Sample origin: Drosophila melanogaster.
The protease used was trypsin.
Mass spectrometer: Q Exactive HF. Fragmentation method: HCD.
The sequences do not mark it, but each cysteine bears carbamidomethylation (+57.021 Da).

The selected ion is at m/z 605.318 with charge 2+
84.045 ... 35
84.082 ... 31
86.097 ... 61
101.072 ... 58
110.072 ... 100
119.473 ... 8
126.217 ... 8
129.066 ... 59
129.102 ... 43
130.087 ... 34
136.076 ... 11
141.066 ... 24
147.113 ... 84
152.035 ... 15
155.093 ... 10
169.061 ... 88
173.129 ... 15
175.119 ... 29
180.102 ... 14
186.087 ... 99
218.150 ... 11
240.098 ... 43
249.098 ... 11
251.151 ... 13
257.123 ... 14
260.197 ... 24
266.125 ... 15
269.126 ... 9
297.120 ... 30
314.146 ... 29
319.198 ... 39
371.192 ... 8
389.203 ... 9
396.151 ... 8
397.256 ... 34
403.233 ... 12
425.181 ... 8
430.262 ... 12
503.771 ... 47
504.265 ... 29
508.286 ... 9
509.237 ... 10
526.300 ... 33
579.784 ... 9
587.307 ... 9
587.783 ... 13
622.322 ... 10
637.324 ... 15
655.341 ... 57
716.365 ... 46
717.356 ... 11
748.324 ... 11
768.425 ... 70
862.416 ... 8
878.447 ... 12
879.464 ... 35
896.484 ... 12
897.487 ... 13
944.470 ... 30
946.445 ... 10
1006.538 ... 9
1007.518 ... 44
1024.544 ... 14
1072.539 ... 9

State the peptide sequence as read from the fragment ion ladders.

The precursor sits at m/z 605.318 with charge 2+, so the neutral mass is 1208.621 Da.

Stepping through the y ions from the C-terminus, beginning from water plus a proton (19.018):
y1 147.113: +128.095 = K
y2 260.197: +113.084 = L/I
y3 397.256: +137.059 = H
y4 526.300: +129.044 = E
y5 655.341: +129.041 = E
y6 768.425: +113.084 = L/I
y7 896.484: +128.059 = Q
y8 1024.544: +128.060 = Q
From the end of the y ladder to the whole peptide (MH+): 185.08 = perhaps A + N, or G + Q (order unknown)

For the b series, read from the N-terminus and start from a proton (1.007):
b2 186.087: +185.080 = perhaps A + N, or G + Q (order unknown)
b3 314.146: +128.059 = Q

The steps fix [185.080]QQLEEHLK, where a mass stands for residues that they leave open. L stands for leucine or isoleucine, which have the same mass.

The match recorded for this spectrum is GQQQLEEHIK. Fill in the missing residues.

185.080 Da is GQ, whose residues add up to 185.080.
The whole peptide comes to 1208.615 Da, against 1208.621 measured.

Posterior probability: 99%
Labelled peaks: y1 +K (147.113), y2 +I (260.197), y3 +H (397.256), y4 +E (526.300), y5 +E (655.341), y6 +L (768.425), y7 +Q (896.484), y8 +Q (1024.544), b2 +GQ (186.087), b3 +Q (314.146), y1-H2O (129.102), y1-NH3 (130.087), y4-H2O (508.286), y7-NH3 (879.464), y8-H2O (1006.538), y8-NH3 (1007.518), y8-H2O++ (503.771), y8-NH3++ (504.265), b2-NH3 (169.061), b3-NH3 (297.120), b4-NH3 (425.181), internal HI (251.151), internal QQ (257.123), internal QLE (371.192), internal EEH (396.151), internal LEEH (509.237), E-H2O immonium (84.045), K-NH3 immonium (84.082), L/I immonium (86.097), Q immonium (101.072), H immonium (110.072), y7 13C (897.487)